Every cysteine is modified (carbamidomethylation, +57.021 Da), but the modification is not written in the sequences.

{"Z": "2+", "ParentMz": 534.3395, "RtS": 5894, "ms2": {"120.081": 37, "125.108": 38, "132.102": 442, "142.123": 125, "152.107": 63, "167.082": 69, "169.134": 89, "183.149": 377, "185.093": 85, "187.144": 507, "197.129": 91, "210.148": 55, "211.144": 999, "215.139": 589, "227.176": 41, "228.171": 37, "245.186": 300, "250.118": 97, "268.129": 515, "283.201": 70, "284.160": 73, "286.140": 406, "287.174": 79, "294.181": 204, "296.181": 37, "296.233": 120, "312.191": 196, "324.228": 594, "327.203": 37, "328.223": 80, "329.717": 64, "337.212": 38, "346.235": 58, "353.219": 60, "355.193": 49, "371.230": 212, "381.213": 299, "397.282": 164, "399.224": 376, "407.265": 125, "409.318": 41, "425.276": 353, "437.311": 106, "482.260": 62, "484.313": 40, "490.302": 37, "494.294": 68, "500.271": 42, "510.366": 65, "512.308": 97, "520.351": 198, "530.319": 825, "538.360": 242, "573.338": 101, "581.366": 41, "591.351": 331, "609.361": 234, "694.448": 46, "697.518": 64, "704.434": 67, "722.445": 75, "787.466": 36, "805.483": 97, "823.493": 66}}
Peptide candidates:
1) LTPLIPSTLL: 99%
Calculated mass: 1066.6638 Da | Mass error: +0.6 ppm | Share of listed intensity explained: 76% | Bonds covered: 7 of 9 | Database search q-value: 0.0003 | Species: Homo sapiens
Fragment ions: 132.102 [y1] | 167.082 [int PS-H2O] | 183.149 [int PL-CO] | 185.093 [int PS] | 187.144 [a2] | 197.129 [b2-H2O] | 211.144 [int PL] | 215.139 [b2] | 227.176 [y2-H2O] | 245.186 [y2] | 268.129 [int PST-H2O] | 286.140 [int PST] | 294.181 [b3-H2O] | 312.191 [b3] | 324.228 [int PLI] | 328.223 [y3-H2O] | 346.235 [y3] | 397.282 [a4] | 399.224 [int IPST] | 407.265 [b4-H2O] | 425.276 [b4] | 510.366 [a5] | 512.308 [y5-H2O] | 520.351 [b5-H2O] | 530.319 [y5] | 538.360 [b5] | 609.361 [int PLIPST] | 694.448 [a7] | 704.434 [b7-H2O] | 722.445 [b7] | 805.483 [b8-H2O] | 823.493 [b8]

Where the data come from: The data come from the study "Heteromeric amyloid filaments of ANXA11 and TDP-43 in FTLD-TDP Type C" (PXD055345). Sample organism: Homo sapiens. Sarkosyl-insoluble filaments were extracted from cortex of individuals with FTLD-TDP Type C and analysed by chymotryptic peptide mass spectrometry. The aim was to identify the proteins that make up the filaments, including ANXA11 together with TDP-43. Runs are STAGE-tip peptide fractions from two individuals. Sample details: material: prefrontal cortex, sarkosyl-insoluble filament extract; clinical group: FTLD-TDP type C; extract: sarkosyl-insoluble, chymotrypsin digest; fraction: 3. The sample was digested using chymotrypsin. Fragmentation was carried out by HCD, with Q Exactive Plus as the instrument.